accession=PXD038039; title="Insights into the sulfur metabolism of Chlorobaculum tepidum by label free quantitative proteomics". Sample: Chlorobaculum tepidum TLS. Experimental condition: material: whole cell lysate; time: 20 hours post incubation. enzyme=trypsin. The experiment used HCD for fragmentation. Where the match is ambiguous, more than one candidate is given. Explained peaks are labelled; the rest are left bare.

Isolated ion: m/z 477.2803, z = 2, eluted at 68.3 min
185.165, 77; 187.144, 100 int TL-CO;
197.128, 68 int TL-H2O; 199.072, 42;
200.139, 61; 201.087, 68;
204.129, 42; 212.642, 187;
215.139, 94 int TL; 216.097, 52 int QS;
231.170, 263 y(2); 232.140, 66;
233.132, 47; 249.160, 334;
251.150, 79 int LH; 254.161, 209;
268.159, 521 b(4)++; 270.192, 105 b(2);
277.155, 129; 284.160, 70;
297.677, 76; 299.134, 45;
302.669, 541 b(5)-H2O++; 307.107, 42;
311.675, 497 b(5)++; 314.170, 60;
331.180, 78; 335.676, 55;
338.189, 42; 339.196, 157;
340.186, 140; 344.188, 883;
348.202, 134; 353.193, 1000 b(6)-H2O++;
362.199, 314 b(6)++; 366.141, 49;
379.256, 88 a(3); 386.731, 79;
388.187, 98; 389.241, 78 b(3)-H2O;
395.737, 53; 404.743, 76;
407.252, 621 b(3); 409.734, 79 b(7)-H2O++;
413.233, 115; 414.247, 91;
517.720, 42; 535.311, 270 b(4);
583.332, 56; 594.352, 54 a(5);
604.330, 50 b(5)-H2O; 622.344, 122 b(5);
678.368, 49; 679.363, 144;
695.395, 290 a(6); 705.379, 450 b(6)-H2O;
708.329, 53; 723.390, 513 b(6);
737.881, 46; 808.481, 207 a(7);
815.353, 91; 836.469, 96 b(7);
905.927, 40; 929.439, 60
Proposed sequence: RLHQSTLV
ID confidence: 98%
Theoretical neutral mass: 952.5454 Da
Precursor error: +0.7 ppm
Intensity explained: 61%
Bonds covered: 6 of 7
Protein's organism: Chlorobaculum tepidum
Specificity: one end was not made by the enzyme
Order not shown by the fragments: R1-L2